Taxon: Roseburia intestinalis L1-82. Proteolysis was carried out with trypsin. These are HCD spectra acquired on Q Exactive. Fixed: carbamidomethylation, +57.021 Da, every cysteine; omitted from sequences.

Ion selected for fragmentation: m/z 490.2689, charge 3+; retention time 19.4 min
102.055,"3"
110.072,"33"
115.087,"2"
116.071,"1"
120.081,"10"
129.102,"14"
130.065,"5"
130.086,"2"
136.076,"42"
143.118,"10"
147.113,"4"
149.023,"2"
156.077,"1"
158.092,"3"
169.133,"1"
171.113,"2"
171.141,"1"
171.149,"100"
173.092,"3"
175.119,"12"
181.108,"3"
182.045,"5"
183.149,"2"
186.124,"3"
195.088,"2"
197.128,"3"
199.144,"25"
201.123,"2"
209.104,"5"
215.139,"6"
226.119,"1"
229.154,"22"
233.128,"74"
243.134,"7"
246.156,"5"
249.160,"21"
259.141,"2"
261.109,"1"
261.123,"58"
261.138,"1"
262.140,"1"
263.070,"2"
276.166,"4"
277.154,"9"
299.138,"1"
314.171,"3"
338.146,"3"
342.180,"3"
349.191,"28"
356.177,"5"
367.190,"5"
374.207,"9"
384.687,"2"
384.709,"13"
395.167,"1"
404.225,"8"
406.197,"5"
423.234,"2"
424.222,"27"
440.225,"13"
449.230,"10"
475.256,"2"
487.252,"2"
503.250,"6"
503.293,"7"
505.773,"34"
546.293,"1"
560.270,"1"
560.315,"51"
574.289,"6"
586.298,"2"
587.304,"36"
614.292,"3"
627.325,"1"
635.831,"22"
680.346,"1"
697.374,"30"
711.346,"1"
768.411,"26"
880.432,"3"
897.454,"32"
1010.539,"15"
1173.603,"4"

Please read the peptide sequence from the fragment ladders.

The precursor appears at m/z 490.2689 with charge 3+; its neutral mass is 1467.785 Da.

y ions: C-terminus first, starting mass water plus a proton (19.018):
y1 175.119: +156.101 = R
y2 276.166: +101.047 = T
y3 404.225: +128.059 = Q
y4 503.293: +99.068 = V
y5 560.315: +57.022 = G
y6 697.374: +137.059 = H
y7 768.411: +71.037 = A
y8 897.454: +129.043 = E
y9 1010.539: +113.085 = L/I
y10 1173.603: +163.064 = Y
Gap between the last y ion and the whole peptide (MH+): 295.19 = a gap (residues unknown)

Reading, N- to C-terminus: [gap 295.19]YLEAHGVQTR (unresolved stretches are given as masses). L is written for L/I.

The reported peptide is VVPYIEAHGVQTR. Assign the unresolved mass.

VVP weighs 295.190, for the gap of 295.19.
The peptide's calculated mass is 1467.783 Da.

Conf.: 0.99
Fragment assignments:
175.119  y1 +R
276.166  y2 +T
404.225  y3 +Q
503.293  y4 +V
560.315  y5 +G
697.374  y6 +H
349.191  y6^2
768.411  y7 +A
384.709  y7^2
897.454  y8 +E
449.230  y8^2
1010.539  y9 +I
505.773  y9^2
1173.603  y10 +Y
587.304  y10^2
635.831  y11^2 +P
424.222  y11^3
199.144  b2 +VV
158.092  y1-17
259.141  y2-17
680.346  y6-17
880.432  y8-17
440.225  y8-18^2
171.149  a2
169.133  VP-28 internal
181.108  AH-28 internal
195.088  HG internal
197.128  VP internal
209.104  AH internal
215.139  IE-28 internal
233.128  PY-28 internal
243.134  IE internal
249.160  YI-28 internal
261.123  PY internal
277.154  YI internal
314.171  IEA internal
338.146  EAH internal
374.207  PYI internal
395.167  EAHG internal
406.197  YIE internal
503.250  PYIE internal
574.289  PYIEA internal
711.346  PYIEAH internal
102.055  Imm-E
110.072  Imm-H
136.076  Imm-Y